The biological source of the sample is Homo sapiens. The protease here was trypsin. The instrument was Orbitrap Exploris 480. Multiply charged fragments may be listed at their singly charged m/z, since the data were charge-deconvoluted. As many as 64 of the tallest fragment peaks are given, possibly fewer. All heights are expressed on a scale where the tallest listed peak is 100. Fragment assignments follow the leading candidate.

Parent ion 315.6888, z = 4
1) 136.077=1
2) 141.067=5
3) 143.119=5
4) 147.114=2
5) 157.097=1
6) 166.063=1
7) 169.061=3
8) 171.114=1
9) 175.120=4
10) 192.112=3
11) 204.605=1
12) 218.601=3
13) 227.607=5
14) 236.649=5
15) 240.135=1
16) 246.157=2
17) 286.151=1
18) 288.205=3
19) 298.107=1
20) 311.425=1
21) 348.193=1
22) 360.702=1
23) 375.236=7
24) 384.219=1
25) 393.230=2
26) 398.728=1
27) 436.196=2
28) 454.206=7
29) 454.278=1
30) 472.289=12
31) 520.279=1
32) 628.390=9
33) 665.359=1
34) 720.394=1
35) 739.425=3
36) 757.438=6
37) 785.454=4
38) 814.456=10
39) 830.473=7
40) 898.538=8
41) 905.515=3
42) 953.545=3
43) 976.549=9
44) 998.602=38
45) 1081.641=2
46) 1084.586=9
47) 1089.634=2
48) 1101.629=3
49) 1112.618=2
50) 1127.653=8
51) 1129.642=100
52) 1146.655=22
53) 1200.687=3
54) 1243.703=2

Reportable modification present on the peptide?
Yes. Mods: carbamidomethylation on K5.

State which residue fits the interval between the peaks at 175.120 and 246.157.
The observed gap, 71.037, agrees with the residue mass of alanine (A), 71.037.

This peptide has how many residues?
It contains 11 residues.

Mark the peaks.
1146.655 -> y10, 976.549 -> y8, 143.119 -> a2, 175.120 -> y1, 905.515 -> y7, 192.112 -> y3^2, 1089.634 -> y9, 246.157 -> y2, 520.279 -> y4, 171.114 -> b2, 360.702 -> y6^2, 720.394 -> y6

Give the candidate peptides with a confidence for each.
LGLAK[+57.0215]SIHHAR
Confidence in the match: 90%

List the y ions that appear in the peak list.
y1, y2, y3, y4, y6, y7, y8, y9 and y10.